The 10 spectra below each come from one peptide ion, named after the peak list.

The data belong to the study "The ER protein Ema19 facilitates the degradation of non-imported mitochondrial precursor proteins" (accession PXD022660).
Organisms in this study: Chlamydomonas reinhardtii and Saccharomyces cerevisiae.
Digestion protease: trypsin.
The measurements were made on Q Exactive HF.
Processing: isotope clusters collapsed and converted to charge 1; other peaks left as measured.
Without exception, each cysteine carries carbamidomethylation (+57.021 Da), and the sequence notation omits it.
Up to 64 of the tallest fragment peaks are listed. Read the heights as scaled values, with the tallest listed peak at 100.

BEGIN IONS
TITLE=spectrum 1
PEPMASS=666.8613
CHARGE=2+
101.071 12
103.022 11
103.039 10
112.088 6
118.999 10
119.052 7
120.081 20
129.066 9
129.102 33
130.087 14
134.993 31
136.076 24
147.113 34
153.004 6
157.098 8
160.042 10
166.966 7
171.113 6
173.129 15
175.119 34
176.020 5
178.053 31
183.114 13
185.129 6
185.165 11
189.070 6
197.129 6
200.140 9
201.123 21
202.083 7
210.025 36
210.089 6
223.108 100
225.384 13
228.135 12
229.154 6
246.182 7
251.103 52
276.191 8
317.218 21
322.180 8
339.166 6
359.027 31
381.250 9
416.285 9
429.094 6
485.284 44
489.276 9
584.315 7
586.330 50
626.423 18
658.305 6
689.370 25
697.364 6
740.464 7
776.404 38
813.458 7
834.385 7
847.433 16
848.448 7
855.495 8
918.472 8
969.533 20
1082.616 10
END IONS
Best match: SYLNDNPLVAVK (prob. 0.99)
Elemental formula: C60H97N15O19 | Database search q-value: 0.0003 | Stretches of unproven order: S1-Y2, P7-L8
Annotation: 129.102 [y1-H2O], 130.087 [y1-NH3], 136.076 [imm. Y], 147.113 [y1], 223.108 [a2], 229.154 [y2-NH3], 246.182 [y2], 251.103 [b2], 317.218 [y3], 381.250 [internal PLVA], 416.285 [y4], 626.423 [y6], 740.464 [y7], 855.495 [y8], 969.533 [y9], 1082.616 [y10]

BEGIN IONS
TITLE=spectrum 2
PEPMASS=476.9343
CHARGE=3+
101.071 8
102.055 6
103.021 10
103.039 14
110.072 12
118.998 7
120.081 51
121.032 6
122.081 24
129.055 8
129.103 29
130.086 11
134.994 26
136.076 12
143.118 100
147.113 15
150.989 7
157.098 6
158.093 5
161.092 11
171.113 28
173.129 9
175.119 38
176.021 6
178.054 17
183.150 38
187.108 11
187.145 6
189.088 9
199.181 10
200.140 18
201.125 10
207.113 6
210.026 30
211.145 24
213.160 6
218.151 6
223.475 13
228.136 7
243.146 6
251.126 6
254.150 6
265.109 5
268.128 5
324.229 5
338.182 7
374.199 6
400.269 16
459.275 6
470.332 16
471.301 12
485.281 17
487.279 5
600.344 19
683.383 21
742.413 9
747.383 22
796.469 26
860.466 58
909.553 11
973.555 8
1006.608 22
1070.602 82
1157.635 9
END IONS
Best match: GITSPILM(+15.99)EAPKR (prob. 0.99)
Elemental formula: C62H109N17O19S | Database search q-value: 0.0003 | Stretches of unproven order: G1-I2, P11-K12
Annotation: 102.055 [imm. E], 143.118 [a2], 158.093 [y1-NH3], 171.113 [b2], 175.119 [y1], 254.150 [b3-H2O], 324.229 [internal PIL], 374.199 [y6^2+], 400.269 [y3], 471.301 [y4], 487.279 [y8^2+], 600.344 [y5], 683.383 [y6-CH4SO], 747.383 [y6], 796.469 [y7-CH4SO], 860.466 [y7], 909.553 [y8-CH4SO], 973.555 [y8], 1006.608 [y9-CH4SO], 1070.602 [y9], 1157.635 [y10]

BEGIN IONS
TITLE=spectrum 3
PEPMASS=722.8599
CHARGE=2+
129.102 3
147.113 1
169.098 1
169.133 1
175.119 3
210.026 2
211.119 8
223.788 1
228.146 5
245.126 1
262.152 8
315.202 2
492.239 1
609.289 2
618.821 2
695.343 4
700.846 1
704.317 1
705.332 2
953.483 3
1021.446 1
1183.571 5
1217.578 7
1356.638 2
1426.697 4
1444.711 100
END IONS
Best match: ARPVNTNAETESR (prob. 0.90)
Elemental formula: C57H97N21O23 | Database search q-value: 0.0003 | Stretches of unproven order: A1-R2, P3-V4, N5-E9, T10-E11
Annotation: 175.119 [y1], 211.119 [b2-NH3], 228.146 [b2], 245.126 [y2-NH3], 262.152 [y2], 492.239 [y4], 609.289 [y11^2+], 953.483 [b9], 1021.446 [y9], 1183.571 [b11], 1217.578 [y11], 1356.638 [y12-NH3], 1444.711 [p]

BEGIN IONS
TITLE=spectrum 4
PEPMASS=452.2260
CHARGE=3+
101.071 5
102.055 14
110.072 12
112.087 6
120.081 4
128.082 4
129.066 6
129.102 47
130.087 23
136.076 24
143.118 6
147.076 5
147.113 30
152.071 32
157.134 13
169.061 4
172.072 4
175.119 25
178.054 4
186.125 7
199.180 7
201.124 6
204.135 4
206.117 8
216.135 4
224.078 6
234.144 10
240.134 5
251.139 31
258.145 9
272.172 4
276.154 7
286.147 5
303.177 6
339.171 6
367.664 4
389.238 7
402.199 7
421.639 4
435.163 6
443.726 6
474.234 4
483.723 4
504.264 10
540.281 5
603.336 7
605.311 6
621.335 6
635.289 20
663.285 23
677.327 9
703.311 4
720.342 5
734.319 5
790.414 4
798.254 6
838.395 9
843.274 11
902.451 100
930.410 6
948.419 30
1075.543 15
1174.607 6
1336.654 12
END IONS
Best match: EGNKDHAVDLEK (prob. 0.90)
Elemental formula: C56H91N17O22 | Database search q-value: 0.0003 | Stretches of unproven order: E1-A7
Annotation: 102.055 [a1], 110.072 [imm. H], 129.102 [y1-H2O], 130.087 [y1-NH3], 147.113 [y1], 169.061 [b2-H2O], 258.145 [y2-H2O], 276.154 [y2], 367.664 [b7-H2O^2+], 389.238 [y3], 483.723 [b9^2+], 504.264 [y4], 603.336 [y5], 663.285 [b6-H2O], 734.319 [b7-H2O], 948.419 [b9-H2O]

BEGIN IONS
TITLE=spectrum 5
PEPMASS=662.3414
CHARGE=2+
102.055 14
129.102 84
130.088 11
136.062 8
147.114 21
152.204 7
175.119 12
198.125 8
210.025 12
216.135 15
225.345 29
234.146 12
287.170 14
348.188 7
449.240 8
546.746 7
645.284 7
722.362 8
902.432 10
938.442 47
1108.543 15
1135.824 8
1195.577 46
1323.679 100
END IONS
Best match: KSAVSESSVTNSK (prob. 0.99)
Elemental formula: C53H94N16O23 | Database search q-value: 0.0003 | Stretches of unproven order: S5-E6, S7-V9
Annotation: 102.055 [imm. E], 129.102 [y1-H2O], 130.088 [y1-NH3], 147.114 [y1], 198.125 [b2-H2O], 216.135 [b2], 234.146 [y2], 287.170 [b3], 348.188 [y3], 449.240 [y4], 722.362 [y7], 938.442 [y9], 1108.543 [y11], 1195.577 [y12], 1323.679 [p]

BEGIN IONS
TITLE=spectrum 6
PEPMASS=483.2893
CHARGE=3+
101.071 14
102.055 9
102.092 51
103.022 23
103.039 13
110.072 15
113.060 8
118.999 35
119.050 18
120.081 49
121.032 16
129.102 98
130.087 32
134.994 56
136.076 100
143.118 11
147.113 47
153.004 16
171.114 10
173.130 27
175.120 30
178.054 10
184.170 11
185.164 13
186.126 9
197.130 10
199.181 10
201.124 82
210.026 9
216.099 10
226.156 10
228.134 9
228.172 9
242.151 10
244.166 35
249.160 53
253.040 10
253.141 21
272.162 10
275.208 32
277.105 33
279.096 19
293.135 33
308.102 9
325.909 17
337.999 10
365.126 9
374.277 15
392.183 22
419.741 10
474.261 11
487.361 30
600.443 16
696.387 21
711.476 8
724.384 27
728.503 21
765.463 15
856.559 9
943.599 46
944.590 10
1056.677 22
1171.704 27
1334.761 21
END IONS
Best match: IYDLSQQILVKK (prob. 0.99)
Elemental formula: C67H114N16O19 | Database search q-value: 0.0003 | Stretches of unproven order: none
Annotation: 101.071 [imm. Q], 129.102 [y1-H2O], 130.087 [y1-NH3], 136.076 [imm. Y], 147.113 [y1], 249.160 [a2], 275.208 [y2], 374.277 [y3], 392.183 [b3], 487.361 [y4], 600.443 [y5], 711.476 [y6-NH3], 728.503 [y6], 856.559 [y7], 943.599 [y8], 1056.677 [y9], 1171.704 [y10], 1334.761 [y11]

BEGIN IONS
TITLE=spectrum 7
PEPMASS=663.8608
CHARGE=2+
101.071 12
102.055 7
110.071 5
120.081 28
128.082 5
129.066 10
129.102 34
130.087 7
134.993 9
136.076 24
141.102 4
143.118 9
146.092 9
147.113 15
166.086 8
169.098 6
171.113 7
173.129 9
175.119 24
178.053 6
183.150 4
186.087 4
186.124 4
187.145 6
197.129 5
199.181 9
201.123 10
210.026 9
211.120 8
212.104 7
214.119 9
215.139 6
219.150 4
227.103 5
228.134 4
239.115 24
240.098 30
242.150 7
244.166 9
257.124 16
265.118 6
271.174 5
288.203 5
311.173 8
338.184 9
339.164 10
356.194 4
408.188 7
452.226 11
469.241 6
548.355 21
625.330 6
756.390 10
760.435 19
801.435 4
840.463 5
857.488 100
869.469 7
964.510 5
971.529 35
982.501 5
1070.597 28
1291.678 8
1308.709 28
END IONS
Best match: QQVNPPDFLLR (prob. 0.99)
Elemental formula: C60H95N17O17 | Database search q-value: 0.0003 | Stretches of unproven order: P6-D7, F8-L9
Annotation: 101.071 [a1], 120.081 [imm. F], 175.119 [y1], 186.124 [internal VN-CO], 212.104 [internal NP], 214.119 [internal VN], 228.134 [internal QV], 239.115 [b2-H2O], 240.098 [b2-NH3], 257.124 [b2], 271.174 [y2-NH3], 288.203 [y2], 311.173 [internal VNP], 338.184 [b3-H2O], 339.164 [b3-NH3], 356.194 [b3], 452.226 [b4-H2O], 548.355 [y4], 760.435 [y6], 840.463 [y7-NH3], 857.488 [y7], 971.529 [y8], 1070.597 [y9]

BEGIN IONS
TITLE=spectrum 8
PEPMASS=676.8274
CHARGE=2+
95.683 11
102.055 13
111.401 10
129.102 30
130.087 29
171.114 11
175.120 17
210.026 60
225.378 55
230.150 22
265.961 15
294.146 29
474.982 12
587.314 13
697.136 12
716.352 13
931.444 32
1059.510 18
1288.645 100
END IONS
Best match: TRSELETNQM(+15.99)K (prob. 0.90)
Elemental formula: C53H93N17O22S | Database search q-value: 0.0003 | Stretches of unproven order: T1-L5, T7-N8, M10-K11
Annotation: 102.055 [imm. E], 129.102 [y1-H2O], 130.087 [y1-NH3], 230.150 [y2-CH4SO], 294.146 [y2], 587.314 [b5], 716.352 [b6], 931.444 [b8], 1059.510 [b9]

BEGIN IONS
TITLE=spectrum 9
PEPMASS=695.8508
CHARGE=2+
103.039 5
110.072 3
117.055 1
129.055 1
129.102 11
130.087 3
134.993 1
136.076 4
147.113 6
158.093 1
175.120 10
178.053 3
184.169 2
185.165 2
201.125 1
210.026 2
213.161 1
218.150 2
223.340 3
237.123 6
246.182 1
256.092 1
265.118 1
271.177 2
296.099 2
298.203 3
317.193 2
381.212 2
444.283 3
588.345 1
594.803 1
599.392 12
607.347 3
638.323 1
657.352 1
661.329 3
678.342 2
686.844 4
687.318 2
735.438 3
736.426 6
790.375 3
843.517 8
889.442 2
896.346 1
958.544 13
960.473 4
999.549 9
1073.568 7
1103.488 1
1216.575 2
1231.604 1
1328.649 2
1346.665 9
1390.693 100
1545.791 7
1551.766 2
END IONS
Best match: TTDDDRVNSVLR (prob. 0.99)
Elemental formula: C55H95N19O23 | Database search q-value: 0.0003 | Stretches of unproven order: R6-V7, N8-V10
Annotation: 158.093 [y1-NH3], 175.120 [y1], 271.177 [y2-NH3], 588.345 [y5], 594.803 [y10^2+], 686.844 [p-H2O^2+], 843.517 [y7], 958.544 [y8], 1073.568 [y9], 1103.488 [b10], 1216.575 [b11], 1390.693 [p]

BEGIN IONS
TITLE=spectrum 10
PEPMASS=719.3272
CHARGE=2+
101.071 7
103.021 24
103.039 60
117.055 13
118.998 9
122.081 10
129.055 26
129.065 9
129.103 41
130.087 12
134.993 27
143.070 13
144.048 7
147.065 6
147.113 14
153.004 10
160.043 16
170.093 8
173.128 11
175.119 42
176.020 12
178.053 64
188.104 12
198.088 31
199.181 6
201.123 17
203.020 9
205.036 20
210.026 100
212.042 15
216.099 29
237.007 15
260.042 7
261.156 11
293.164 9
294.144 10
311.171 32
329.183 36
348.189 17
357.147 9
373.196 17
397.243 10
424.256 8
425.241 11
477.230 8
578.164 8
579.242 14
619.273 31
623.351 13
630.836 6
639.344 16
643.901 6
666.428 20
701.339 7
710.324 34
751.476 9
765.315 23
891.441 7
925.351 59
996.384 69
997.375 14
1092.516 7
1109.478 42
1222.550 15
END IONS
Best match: QSILACCQESNK (prob. 0.99)
Elemental formula: C56H96N18O22S2 | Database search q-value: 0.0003 | Stretches of unproven order: Q1-S2, C7-Q8
Annotation: 101.071 [a1], 129.103 [y1-H2O], 130.087 [y1-NH3], 147.113 [y1], 188.104 [a2], 198.088 [b2-H2O], 216.099 [b2], 261.156 [y2], 311.171 [b3-H2O], 329.183 [b3], 348.189 [y3], 424.256 [b4-H2O], 425.241 [b4-NH3], 477.230 [y4], 710.324 [p-H2O^2+], 765.315 [y6], 925.351 [y7], 996.384 [y8], 1109.478 [y9], 1222.550 [y10]